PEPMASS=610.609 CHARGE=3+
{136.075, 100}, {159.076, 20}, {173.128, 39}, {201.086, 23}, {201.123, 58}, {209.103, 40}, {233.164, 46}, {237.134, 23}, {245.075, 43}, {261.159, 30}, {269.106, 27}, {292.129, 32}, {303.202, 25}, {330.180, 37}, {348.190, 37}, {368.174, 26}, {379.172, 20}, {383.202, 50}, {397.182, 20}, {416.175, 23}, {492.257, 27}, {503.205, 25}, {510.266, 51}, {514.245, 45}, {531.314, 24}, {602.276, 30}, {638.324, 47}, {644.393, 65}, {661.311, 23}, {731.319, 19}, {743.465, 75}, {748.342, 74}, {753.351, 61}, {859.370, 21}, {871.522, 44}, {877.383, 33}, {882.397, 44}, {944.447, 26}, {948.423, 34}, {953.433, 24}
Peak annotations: {"y3 +HVQ": 383.202, "y4 +M": 514.245, "y5 +F": 661.311, "y6 +S": 748.342, "y7 +E": 877.383, "y8 +A": 948.423, "b2 +AH": 209.103, "b4 +ST": 397.182, "b5 +L": 510.266, "b6 +Q": 638.324, "b7 +D": 753.351, "b8 +E": 882.397, "b9 +A": 953.433, "y6-NH3": 731.319, "y7-H2O": 859.370, "b4-H2O": 379.172, "b5-H2O": 492.257, "b7-H2O^2+": 368.174, "int. EA": 201.086, "int. HV": 237.134, "int. DE": 245.075, "int. MH": 269.106, "int. FMH": 416.175, "int. SFMH": 503.205}
Likeliest peptide: AHSTLQDEAESFMHVQ
Estimated confidence: 0.99
Could also be: none found
Modifications: none; Calculated mass: 1828.8050 Da; Matched intensity: 54%; Bonds covered: 11 of 15; Protein: Procollagen galactosyltransferase 1 (COLGALT1, Q8NBJ5); Taxon: Homo sapiens; Order not fixed by the main ion series: A1-H2, S3-T4, H14-Q16

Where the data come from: In terms of species, the sample is from Homo sapiens. The sample: strain: K562; treatment: none (nuclear proteome); extract: nuclear extract, FASP digest; method: label-free, SAX fractionation; fraction: SAX pH 4. Fragmentation technique: HCD.